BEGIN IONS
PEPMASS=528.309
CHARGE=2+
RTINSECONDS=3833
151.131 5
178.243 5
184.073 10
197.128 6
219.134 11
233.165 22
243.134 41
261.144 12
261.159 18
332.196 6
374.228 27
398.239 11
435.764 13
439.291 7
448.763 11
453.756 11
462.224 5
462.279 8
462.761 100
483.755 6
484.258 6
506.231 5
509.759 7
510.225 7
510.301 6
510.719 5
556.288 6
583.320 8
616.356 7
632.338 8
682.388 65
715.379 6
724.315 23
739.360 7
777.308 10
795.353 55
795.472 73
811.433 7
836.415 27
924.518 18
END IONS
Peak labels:
mz,ion
261.144,y2
374.228,y3
583.320,b5
682.388,b6
795.472,b7
398.239,b7++
924.518,b8
462.761,b8++
243.134,y2-H2O
453.756,b8-H2O++
Shortlist:
- TRDPLVIEL 0.99
Chemical formula: C47H82N12O15
Theoretical neutral mass: 1054.6023 Da
Bond coverage: 4 of 8
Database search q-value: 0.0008
Observed mass: 1054.603 Da

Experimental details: The sample comes from Homo sapiens. The sample: material: CD34-enriched hematopoietic progenitor cells from mobilized blood; clinical group: benign (no hematological malignancy); extract: HLA class I peptides (W6/32 immunoaffinity); method: nano-LC-MS/MS, Orbitrap Fusion Lumos, CID, positive. Which protease was used? None; the peptides were measured undigested. Fragmentation technique: CID.